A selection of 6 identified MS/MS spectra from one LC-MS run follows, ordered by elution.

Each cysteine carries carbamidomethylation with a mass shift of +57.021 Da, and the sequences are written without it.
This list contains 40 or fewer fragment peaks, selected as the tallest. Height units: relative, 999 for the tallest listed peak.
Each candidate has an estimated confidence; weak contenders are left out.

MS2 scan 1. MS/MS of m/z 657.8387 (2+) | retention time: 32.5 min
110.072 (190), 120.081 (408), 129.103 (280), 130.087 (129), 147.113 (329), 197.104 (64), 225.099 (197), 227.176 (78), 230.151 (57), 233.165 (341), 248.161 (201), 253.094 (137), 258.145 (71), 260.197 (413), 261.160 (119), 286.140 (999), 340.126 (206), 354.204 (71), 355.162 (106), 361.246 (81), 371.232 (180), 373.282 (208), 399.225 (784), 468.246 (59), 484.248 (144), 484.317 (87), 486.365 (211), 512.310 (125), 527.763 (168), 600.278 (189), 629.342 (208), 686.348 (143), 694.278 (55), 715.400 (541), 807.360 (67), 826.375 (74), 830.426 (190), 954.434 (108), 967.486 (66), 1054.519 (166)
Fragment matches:
- 147.11: y1 +K
- 248.16: y2 +T
- 361.25: y3 +L
- 715.40: y6 +PEQ
- 830.43: y7 +D
- 967.49: y8 +H
- 484.25: y8(2+)
- 1054.52: y9 +S
- 527.76: y9(2+)
- 261.16: b2 +FL
- 600.28: b5 +SHD
- 826.38: b7 +PE
- 954.43: b8 +Q
- 129.10: y1-H2O
- 130.09: y1-NH3
- 230.15: y2-H2O
- 233.17: a2
- 197.10: int. SH-CO
- 225.10: int. SH
- 253.09: int. HD
- 340.13: int. SHD
- 355.16: int. PEQ
- 468.25: int. PEQL
- 110.07: imm. H
- 120.08: imm. F
Peptide candidates:
* FLSHDPEQLTK: 99%
Mods: none
Chemical formula: C59H91N15O19
Intensity explained: 55%

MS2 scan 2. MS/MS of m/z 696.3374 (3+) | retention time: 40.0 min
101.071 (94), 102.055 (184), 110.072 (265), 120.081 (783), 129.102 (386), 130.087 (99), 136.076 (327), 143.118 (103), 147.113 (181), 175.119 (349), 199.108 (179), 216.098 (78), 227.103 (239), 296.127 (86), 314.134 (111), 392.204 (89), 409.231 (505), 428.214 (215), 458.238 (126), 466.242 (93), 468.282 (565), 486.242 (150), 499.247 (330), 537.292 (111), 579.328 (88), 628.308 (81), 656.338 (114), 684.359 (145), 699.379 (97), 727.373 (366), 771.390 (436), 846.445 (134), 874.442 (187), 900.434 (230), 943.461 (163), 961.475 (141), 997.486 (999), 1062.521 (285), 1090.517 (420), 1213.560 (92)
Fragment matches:
- 175.12: y1 +R
- 409.23: y3 +PH
- 537.29: y4 +Q
- 684.36: y5 +F
- 771.39: y6 +S
- 900.43: y7 +E
- 997.49: y8 +P
- 499.25: y8(2+)
- 1213.56: y10 +SE
- 458.24: b4
- 656.34: b6 +PT
- 727.37: b7 +A
- 874.44: b8 +F
- 961.48: b9 +S
- 1090.52: b10 +E
- 392.20: y3-NH3
- 943.46: b9-H2O
- 699.38: a7
- 846.45: a8
- 1062.52: a10
- 199.11: int. PT
- 227.10: int. EP
- 296.13: int. DPT-H2O
- 314.13: int. DPT
- 101.07: imm. Q
- 102.06: imm. E
- 110.07: imm. H
- 120.08: imm. F
Peptide candidates:
* VSRDPTAFSEPESFQPHR: 99%
Mods: none
Chemical formula: C91H135N27O30
Intensity explained: 75%

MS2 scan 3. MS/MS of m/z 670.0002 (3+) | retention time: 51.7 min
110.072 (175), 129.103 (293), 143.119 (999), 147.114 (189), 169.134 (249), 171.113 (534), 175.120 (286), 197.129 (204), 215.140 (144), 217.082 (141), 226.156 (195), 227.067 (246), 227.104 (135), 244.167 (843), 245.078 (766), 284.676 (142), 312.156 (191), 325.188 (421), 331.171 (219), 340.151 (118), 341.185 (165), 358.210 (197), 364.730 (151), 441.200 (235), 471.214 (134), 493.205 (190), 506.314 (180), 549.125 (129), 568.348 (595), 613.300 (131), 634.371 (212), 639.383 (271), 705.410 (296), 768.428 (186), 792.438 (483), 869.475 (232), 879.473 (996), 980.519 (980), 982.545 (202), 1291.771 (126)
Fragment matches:
- 175.12: y1 +R
- 506.31: y4 +FAL
- 634.37: y5 +Q
- 705.41: y6 +A
- 792.44: y7 +S
- 879.47: y8 +S
- 980.52: y9 +T
Peptide candidates:
* [Acetyl]-TDQQREDITSSAQFALR: 90%
Mods: acetylation on the N-terminus
Chemical formula: C83H134N26O32
Intensity explained: 27%

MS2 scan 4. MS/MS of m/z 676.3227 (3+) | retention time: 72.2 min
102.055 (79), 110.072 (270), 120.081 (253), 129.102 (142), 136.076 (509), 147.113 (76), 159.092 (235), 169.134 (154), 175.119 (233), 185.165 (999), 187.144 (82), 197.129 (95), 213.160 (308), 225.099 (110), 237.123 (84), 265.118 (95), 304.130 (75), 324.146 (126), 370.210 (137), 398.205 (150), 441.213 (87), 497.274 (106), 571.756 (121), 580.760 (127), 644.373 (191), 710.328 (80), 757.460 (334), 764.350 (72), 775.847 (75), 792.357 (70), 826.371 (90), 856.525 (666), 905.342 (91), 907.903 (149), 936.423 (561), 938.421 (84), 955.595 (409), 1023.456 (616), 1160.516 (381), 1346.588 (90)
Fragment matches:
- 175.12: y1 +R
- 710.33: y5
- 936.42: y7 +PE
- 1023.46: y8 +S
- 1160.52: y9 +H
- 580.76: y9(2+)
- 1346.59: y10 +W
- 775.85: y12(2+) +GF
- 826.37: y13(2+) +T
- 907.90: y14(2+) +Y
- 213.16: b2 +LV
- 571.76: y9-H2O(2+)
- 185.17: a2
- 225.10: int. HS
- 237.12: int. YT-CO
- 265.12: int. YT
- 324.15: int. WH
- 102.06: imm. E
- 110.07: imm. H
- 120.08: imm. F
- 136.08: imm. Y
- 159.09: imm. W
Peptide candidates:
* LVYTGFWHSPECEFVR: 99%
Mods: only the fixed ones
Chemical formula: C95H131N23O25S
Intensity explained: 65%

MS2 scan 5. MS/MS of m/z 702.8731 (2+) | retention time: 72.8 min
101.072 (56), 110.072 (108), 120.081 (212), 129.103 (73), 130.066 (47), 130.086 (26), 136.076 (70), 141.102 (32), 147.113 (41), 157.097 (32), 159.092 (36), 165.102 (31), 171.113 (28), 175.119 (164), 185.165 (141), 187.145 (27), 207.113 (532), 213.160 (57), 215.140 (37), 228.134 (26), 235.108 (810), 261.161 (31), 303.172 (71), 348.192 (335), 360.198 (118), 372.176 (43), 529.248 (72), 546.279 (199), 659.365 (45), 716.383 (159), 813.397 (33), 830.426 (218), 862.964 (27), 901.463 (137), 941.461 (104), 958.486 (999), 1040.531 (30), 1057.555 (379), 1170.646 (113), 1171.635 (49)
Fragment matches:
- 175.12: y1 +R
- 360.20: y3 +GQ
- 546.28: y4 +W
- 659.37: y5 +I
- 716.38: y6 +G
- 830.43: y7 +N
- 901.46: y8 +A
- 958.49: y9 +G
- 1057.56: y10 +V
- 1170.65: y11 +L
- 235.11: b2 +SF
- 348.19: b3 +L
- 529.25: y4-NH3
- 813.40: y7-NH3
- 941.46: y9-NH3
- 1040.53: y10-NH3
- 207.11: a2
- 129.10: int. VG-CO
- 157.10: int. VG
- 171.11: int. GI
- 185.17: int. LV-CO
- 213.16: int. LV
- 228.13: int. VGA
- 261.16: int. FL
- 101.07: imm. Q
- 120.08: imm. F
- 159.09: imm. W
Peptide candidates:
* SFLVGANGIWGQR: 99%
Mods: none
Chemical formula: C64H97N19O17
Intensity explained: 89%

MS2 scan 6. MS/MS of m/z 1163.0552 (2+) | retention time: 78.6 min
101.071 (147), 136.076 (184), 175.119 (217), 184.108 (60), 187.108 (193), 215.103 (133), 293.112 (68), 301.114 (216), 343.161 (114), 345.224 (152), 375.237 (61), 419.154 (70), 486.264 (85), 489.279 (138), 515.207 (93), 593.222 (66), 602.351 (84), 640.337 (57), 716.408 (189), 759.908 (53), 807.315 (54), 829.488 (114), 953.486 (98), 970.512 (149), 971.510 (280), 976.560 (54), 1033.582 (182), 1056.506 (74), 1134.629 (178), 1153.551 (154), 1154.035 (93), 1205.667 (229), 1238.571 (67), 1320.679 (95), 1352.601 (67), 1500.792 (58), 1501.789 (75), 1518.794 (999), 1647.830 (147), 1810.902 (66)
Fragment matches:
- 175.12: y1 +R
- 375.24: y3 +SL
- 489.28: y4 +N
- 716.41: y6 +NI
- 829.49: y7 +I
- 976.56: y8 +F
- 1033.58: y9 +G
- 1134.63: y10 +T
- 1205.67: y11 +A
- 1518.79: y14 +PTD
- 759.91: y14(2+)
- 1647.83: y15 +E
- 1810.90: y16 +Y
- 215.10: b2 +N[Deamidated]V
- 343.16: b3 +Q
- 515.21: b5 +GD
- 807.32: b7 +YE
- 1500.79: y14-H2O
- 187.11: a2
- 293.11: int. YE
- 301.11: int. QGD
- 101.07: imm. Q
- 136.08: imm. Y
- 1501.79: y14-H2O 13C
Peptide candidates:
* N[Deamidated]VQGDYEPTDATGFININSLR: 95%
Mods: deamidation on N1
Chemical formula: C100H153N27O37
Intensity explained: 71%

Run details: The biological source of the sample is Homo sapiens. Sample conditions: material: liver tissue; method: LC-MS/MS, Q Exactive HF. Fragmentation: HCD.